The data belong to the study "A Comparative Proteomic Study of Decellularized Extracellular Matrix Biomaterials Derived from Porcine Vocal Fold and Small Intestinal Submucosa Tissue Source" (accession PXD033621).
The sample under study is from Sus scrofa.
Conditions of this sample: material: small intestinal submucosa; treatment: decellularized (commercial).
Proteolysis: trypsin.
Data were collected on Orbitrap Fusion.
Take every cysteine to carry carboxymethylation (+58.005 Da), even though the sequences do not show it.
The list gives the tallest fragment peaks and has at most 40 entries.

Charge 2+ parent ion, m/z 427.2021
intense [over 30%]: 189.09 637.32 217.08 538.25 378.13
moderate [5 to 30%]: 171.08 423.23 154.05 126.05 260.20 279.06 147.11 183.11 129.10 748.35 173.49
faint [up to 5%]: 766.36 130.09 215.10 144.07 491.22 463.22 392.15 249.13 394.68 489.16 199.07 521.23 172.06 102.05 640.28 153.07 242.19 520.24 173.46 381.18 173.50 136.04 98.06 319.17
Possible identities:
#1 SEVDM(+31.99)LK: 90%
Modifications: dioxidation on M5; Elemental formula: C34H60N8O15S; Monoisotopic mass: 852.3899 Da; Precursor mass error: -0.3 ppm; Bond coverage: 6 of 6; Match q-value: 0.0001; Protein match: Annexin A2 (ANXA2, P19620); Residues: 296-302; Species: Sus scrofa; Residues the ladder does not order: none
Identified fragments: 102.05 -> Imm-E, 129.10 -> y1-H2O, 130.09 -> y1-NH3, 147.11 -> y1, 189.09 -> a2, 199.07 -> b2-H2O, 215.10 -> internal VD, 217.08 -> b2, 242.19 -> y2-H2O, 260.20 -> y2, 279.06 -> internal DM(+31.99), 319.17 -> y5^2, 378.13 -> internal VDM(+31.99), 392.15 -> internal DM(+31.99)L, 423.23 -> y3, 491.22 -> internal VDM(+31.99)L, 520.24 -> y4-H2O, 521.23 -> y4-NH3, 538.25 -> y4, 637.32 -> y5, 748.35 -> y6-H2O, 766.36 -> y6